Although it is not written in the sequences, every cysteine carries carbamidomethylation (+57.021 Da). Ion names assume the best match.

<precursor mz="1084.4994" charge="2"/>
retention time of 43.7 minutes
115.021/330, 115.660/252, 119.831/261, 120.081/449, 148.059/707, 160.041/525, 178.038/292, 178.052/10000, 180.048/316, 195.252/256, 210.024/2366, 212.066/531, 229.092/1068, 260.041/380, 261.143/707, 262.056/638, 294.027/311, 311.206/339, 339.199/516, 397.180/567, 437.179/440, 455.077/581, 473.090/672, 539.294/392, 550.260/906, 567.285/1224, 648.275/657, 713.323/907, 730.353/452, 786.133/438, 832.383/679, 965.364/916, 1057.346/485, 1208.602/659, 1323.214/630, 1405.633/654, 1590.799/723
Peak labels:
b6	567.285
b2	229.092
b7-17	713.323
b6-17	550.260
y1	148.059
y2	261.143
b4	397.180
b2-17	212.066
int. PAGL	339.199
b7	730.353
immonium F	120.081
b5-17	437.179
a6	539.294
Matches:
* NNPAGLYSSENISNFNNALE [very likely, 90%]
Elemental formula: C92H138N26O35
Theoretical neutral mass: 2166.9818 Da
Error: +1.1 ppm
Bonds covered: 6 of 19
Protein match: PDZ and LIM domain protein 1 (PDLIM1, O00151)
Organism: Homo sapiens
Neutral mass: 2166.984 Da
Stretches of unproven order: P3-A4, G5-L6, S8-A18

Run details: Taxonomy: Homo sapiens. The sample: material: serum. These are peptides measured without any protease digest. Instrument used: Q Exactive.